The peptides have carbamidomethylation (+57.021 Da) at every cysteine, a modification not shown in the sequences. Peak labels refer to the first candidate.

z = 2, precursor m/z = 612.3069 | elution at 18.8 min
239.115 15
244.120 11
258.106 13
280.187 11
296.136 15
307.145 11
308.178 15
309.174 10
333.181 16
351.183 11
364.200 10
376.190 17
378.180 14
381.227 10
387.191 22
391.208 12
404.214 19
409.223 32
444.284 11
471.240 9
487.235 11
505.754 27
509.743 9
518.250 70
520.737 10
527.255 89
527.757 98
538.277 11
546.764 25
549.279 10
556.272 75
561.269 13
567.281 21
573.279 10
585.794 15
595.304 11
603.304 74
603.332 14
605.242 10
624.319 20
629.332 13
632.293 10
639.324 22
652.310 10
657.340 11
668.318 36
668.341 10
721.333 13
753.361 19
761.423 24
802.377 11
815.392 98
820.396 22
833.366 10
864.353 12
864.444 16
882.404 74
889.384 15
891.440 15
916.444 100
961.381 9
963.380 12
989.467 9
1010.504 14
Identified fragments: -
Top hit: no confident match
Measured neutral mass: 1222.599 Da

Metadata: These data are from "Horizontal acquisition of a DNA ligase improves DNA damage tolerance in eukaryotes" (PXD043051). Source species: Adineta vaga. The sample: material: whole animal soluble protein extract. The peptides come from proteins digested with trypsin. Instrument of acquisition: timsTOF Pro.